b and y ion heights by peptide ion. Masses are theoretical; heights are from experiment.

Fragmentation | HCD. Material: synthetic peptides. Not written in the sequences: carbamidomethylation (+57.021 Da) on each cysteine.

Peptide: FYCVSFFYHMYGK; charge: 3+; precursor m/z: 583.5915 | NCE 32
147.113 13 y1
204.134 34 y2
311.139 39 b2
318.152 4 y5++
367.198 35 y3
471.170 27 b3
473.218 18 y7++
498.238 41 y4
546.752 25 y8++
590.268 49 y9++
635.297 63 y5
639.802 22 y10++
719.818 29 y11++
798.360 63 y6
801.349 5 y12++
945.429 69 y7
1092.497 34 y8
1179.529 100 y9
1278.598 14 y10

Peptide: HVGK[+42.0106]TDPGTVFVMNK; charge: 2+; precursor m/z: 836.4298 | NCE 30
147.113 23 y1
237.135 100 b2
261.156 45 y2
294.156 2 b3
392.196 54 y3
464.262 25 b4
468.233 8 b9++
491.265 26 y4
517.767 14 b10++
565.309 8 b5
591.301 20 b11++
638.333 33 y5
640.835 7 b12++
680.336 93 b6
737.401 9 y6
767.900 2 y14++
834.410 6 b8
895.471 3 y8
935.458 21 b9
992.523 97 y9
1034.526 53 b10
1107.550 11 y10
1181.595 48 b11
1208.598 17 y11
1280.663 44 b12
1378.703 5 y12
1411.704 18 b13
1435.725 52 y13
1525.747 6 b14
1534.793 6 y14

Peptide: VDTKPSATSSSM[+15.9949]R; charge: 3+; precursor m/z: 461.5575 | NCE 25
175.119 2 y1
215.103 32 b2
248.613 5 y4++
292.129 10 y5++
316.150 2 b3
322.154 3 y2
342.653 10 y6++
350.187 3 b7++
400.711 5 b8++
409.186 19 y3
470.214 19 y9++
496.218 40 y4
534.261 11 y10++
583.250 57 y5
584.785 56 y11++
628.330 2 b6
642.298 100 y12++
684.298 10 y6
699.367 23 b7
755.335 2 y7
800.415 6 b8
842.367 2 y8
887.447 2 b9
939.420 30 y9

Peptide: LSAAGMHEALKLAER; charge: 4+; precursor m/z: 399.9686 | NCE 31
175.119 27 y1
201.123 15 b2
244.645 4 y4++
272.160 2 b3
304.162 8 y2
308.692 8 y5++
356.205 7 y9+++
365.235 2 y6++
375.199 51 y3
399.885 4 y10+++
400.219 20 b5
400.753 5 y7++
418.892 17 y11+++
442.571 35 y12+++
465.274 8 y8++
466.250 12 y13+++
488.283 70 y4
495.261 4 y14+++
533.804 85 y9++
599.324 15 y10++
616.378 32 y5
627.835 81 y11++
663.353 100 y12++
698.872 10 y13++
729.462 16 y6
800.499 32 y7
868.398 4 b9
929.541 31 y8
1066.600 6 y9

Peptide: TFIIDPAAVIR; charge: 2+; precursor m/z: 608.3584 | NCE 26
175.119 2 y1
249.123 100 b2
288.203 2 y2
313.703 4 y6++
362.207 54 b3
371.216 3 y7++
387.271 2 y3
458.309 1 y4
475.292 6 b4
484.300 9 y9++
529.346 1 y5
557.835 2 y10++
590.318 6 b5
626.398 56 y6
741.425 45 y7
854.509 47 y8
967.594 29 y9

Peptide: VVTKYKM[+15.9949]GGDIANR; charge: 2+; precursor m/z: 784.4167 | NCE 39
175.119 29 y1
199.144 57 b2
289.162 7 y2
300.192 19 b3
360.199 19 y3
428.287 7 b4
473.283 100 y4
489.245 7 y9++
570.777 7 y10++
588.310 5 y5
591.350 25 b5
634.824 8 y11++
645.331 15 y6
685.348 17 y12++
702.353 75 y7
849.388 23 y8
977.483 21 y9
1140.547 20 y10
1268.642 3 y11
1369.689 4 y12

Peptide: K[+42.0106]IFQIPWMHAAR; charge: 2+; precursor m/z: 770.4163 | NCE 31
284.197 26 b2
317.193 2 y3
431.265 10 b3
434.716 2 y7++
454.252 2 y4
559.324 14 b4
585.293 2 y5
628.821 3 y10++
672.408 6 b5
868.425 100 y7
981.509 16 y8
1109.567 13 y9
1256.636 37 y10

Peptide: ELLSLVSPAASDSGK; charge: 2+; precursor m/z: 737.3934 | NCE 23
204.134 1 y2
243.134 25 b2
291.166 2 y3
356.218 15 b3
406.193 2 y4
443.250 13 b4
493.225 5 y5
516.272 1 y11++
556.334 16 b5
559.788 2 y12++
564.262 3 y6
616.330 11 y13++
635.299 2 y7
655.403 21 b6
732.352 49 y8
742.435 9 b7
819.384 100 y9
918.453 77 y10
1031.537 19 y11
1118.569 33 y12
1231.653 8 y13

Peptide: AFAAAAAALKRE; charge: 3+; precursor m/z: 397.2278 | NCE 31
148.060 16 y1
219.113 67 b2
290.150 14 b3
304.162 12 y2
308.692 12 y5++
344.211 39 y6++
361.187 4 b4
379.730 61 y7++
415.248 76 y8++
432.257 25 y3
450.767 73 y9++
486.285 84 y10++
521.811 4 b11++
545.341 37 y4
616.378 78 y5
687.415 100 y6
758.452 75 y7
829.489 45 y8
900.526 12 y9